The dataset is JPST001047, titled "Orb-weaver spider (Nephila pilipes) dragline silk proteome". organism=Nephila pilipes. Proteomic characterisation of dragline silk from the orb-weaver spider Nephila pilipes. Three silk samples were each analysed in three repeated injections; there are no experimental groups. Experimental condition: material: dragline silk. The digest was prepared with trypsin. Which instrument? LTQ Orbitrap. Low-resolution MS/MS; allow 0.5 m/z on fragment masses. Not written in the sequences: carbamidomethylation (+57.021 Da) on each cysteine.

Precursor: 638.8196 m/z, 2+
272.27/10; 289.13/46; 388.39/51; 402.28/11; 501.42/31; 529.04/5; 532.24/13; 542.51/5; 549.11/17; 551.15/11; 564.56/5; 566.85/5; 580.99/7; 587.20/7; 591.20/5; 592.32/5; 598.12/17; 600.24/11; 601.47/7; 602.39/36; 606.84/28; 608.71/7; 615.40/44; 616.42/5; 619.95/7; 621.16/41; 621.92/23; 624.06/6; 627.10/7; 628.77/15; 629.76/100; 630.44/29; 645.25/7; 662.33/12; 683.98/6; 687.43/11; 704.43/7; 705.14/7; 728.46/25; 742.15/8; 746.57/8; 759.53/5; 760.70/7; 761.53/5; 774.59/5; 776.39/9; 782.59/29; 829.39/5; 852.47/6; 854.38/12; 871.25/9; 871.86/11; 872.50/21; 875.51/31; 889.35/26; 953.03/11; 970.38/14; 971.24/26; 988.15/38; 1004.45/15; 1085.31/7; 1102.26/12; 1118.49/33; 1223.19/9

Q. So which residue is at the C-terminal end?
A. Arginine [R].

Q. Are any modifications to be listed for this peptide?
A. Yes, the peptide is modified: oxidation on M5.

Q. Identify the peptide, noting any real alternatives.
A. ASNEM[Oxidation]LNLVNR
Reliability: 0.99

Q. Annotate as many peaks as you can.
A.
- 289.13: y2
- 388.39: y3
- 501.42: y4
- 615.40: y5
- 728.46: y6
- 875.51: y7
- 1004.45: y8
- 1118.49: y9
- 402.28: b4
- 549.11: b5
- 662.33: b6
- 776.39: b7
- 889.35: b8
- 1102.26: b10
- 532.24: b5-NH3
- 645.25: b6-NH3
- 871.25: b8-H2O
- 970.38: b9-H2O
- 1085.31: b10-NH3
- 629.76: precursor-H2O^2
- 616.42: y5 iso1

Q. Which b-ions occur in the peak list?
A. b4, b5, b6, b7, b8 and b10.

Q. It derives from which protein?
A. Major ampullate spidroin 3B variant 1 (MaSp3B1, A0A8X6QY90), residues 551 to 561.

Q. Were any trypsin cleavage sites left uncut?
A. Zero missed sites.

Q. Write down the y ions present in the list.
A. y2, y3, y4, y5, y6, y7, y8 and y9.